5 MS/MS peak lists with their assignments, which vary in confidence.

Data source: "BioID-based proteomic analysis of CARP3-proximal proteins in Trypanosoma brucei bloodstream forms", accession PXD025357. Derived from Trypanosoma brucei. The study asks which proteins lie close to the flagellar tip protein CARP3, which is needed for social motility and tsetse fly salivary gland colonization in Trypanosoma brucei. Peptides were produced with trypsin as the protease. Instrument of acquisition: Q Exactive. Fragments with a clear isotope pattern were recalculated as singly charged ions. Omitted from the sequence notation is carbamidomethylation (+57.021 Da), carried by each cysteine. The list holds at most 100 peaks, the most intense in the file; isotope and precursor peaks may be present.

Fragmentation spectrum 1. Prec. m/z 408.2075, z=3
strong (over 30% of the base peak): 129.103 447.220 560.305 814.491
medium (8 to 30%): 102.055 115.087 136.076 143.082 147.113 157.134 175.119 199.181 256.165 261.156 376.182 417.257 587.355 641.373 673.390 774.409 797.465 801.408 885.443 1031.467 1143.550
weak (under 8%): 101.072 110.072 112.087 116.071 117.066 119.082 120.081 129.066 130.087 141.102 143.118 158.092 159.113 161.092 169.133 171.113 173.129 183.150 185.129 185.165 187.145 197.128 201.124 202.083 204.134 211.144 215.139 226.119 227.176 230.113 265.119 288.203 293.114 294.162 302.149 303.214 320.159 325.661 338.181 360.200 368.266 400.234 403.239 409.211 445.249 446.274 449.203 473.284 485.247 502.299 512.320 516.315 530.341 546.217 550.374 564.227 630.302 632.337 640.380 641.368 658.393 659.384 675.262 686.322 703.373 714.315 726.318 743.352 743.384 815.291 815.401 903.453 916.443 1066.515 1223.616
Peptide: no reliable match

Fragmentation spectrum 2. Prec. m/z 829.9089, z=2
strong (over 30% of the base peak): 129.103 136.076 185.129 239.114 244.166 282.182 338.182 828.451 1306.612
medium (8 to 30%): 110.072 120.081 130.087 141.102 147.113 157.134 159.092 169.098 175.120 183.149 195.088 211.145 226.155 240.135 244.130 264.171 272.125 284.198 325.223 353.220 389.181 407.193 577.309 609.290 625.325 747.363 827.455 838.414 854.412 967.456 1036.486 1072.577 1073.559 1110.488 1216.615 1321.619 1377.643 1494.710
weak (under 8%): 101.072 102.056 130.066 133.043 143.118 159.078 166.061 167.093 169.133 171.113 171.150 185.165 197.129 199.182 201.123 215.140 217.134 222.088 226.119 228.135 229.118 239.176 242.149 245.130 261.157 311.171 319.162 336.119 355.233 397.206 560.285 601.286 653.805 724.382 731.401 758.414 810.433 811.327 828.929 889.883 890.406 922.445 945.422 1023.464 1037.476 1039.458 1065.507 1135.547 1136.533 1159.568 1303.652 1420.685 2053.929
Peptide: APLAPVAEVCFGGENK - high
What each peak is: [(147.11, "y1"), (261.16, "y2"), (1039.46, "y9"), (1110.49, "y10"), (1306.61, "y12"), (653.81, "y12(2+)"), (1377.64, "y13"), (169.10, "b2"), (282.18, "b3"), (353.22, "b4"), (129.10, "y1-18"), (130.09, "y1-17"), (244.13, "y2-17"), (264.17, "b3-18"), (731.40, "b8-18"), (1494.71, "b15-18"), (141.10, "a2"), (325.22, "a4"), (397.21, "internal PVAE"), (102.06, "imm(E)"), (120.08, "imm(F)"), (133.04, "imm(C(cam))")]

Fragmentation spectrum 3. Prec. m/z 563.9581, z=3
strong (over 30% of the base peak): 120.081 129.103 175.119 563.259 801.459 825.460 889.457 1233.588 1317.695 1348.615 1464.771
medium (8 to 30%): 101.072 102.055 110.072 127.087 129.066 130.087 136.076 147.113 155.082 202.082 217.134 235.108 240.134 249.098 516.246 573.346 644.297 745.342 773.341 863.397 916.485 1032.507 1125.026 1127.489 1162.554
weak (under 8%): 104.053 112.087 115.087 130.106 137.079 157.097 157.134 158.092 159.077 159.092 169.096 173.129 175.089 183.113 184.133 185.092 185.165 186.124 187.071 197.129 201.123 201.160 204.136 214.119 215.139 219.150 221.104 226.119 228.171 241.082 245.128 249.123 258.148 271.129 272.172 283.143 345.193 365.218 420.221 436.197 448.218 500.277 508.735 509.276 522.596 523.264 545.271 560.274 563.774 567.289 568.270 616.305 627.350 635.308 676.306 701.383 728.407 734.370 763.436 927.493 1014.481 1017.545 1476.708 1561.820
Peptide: unidentified

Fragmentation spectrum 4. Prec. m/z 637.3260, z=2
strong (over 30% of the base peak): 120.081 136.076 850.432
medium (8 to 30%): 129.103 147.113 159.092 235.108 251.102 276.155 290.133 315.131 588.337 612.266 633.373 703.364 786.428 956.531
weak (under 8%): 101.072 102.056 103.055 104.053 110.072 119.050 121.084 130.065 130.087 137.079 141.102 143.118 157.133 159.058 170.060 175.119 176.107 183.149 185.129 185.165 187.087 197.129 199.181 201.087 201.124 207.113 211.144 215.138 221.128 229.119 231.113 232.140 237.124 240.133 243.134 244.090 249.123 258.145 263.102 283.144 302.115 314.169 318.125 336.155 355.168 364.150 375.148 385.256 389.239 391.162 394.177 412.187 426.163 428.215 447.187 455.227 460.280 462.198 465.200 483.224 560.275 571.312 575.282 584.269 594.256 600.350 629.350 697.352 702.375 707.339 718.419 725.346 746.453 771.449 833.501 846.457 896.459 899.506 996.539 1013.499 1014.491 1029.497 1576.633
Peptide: MWGLWSQPLR - moderate
What each peak is: [(175.12, "y1"), (385.26, "y3"), (600.35, "y5"), (786.43, "y6"), (899.51, "y7"), (956.53, "y8"), (318.13, "b2"), (375.15, "b3"), (290.13, "a2"), (101.07, "imm(Q)"), (104.05, "imm(M)"), (159.09, "imm(W)")]

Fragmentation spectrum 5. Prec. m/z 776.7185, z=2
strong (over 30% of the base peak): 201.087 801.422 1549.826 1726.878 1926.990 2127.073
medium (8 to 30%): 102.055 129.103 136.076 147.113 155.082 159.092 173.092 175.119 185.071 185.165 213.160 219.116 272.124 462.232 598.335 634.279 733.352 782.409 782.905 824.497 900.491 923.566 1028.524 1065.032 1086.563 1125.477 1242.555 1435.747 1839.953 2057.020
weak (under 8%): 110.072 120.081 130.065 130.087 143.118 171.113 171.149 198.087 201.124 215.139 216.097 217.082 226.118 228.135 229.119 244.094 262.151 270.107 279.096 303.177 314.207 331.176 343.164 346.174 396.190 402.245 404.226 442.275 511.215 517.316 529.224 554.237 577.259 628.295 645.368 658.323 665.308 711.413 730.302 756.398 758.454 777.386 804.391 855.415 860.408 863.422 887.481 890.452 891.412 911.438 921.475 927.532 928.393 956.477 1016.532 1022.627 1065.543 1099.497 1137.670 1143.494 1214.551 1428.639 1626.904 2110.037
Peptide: unidentified